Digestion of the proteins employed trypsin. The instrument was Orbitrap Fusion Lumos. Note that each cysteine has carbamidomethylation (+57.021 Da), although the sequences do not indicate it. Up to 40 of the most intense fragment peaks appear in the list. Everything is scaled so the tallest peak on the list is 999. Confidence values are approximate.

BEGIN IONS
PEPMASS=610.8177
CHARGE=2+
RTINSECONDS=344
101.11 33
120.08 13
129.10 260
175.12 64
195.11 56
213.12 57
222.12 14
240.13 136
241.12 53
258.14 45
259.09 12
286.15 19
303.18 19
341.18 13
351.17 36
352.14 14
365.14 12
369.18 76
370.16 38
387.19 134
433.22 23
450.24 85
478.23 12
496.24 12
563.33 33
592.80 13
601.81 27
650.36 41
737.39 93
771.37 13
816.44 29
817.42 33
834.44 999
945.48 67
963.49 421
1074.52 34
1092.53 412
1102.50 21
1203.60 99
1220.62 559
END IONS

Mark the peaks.
175.12 y1+ +R; 303.18 y2+ +Q; 450.24 y3+ +F; 563.33 y4+ +I; 650.36 y5+ +S; 737.39 y6+ +S; 834.44 y7+ +P; 963.49 y8+ +E; 1092.53 y9+ +E; 258.14 b2+ +KE; 387.19 b3+ +E; 286.15 y2-NH3+; 433.22 y3-NH3+; 816.44 y7-H2O+; 817.42 y7-NH3+; 945.48 y8-H2O+; 1074.52 y9-H2O+; 240.13 b2-H2O+; 241.12 b2-NH3+; 369.18 b3-H2O+; 370.16 b3-NH3+; 101.11 a1+; 601.81 parent-H2O++; 1220.62 parent+; 259.09 int(EE); 120.08 immonium F

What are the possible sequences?
KEEPSSIFQR, 0.99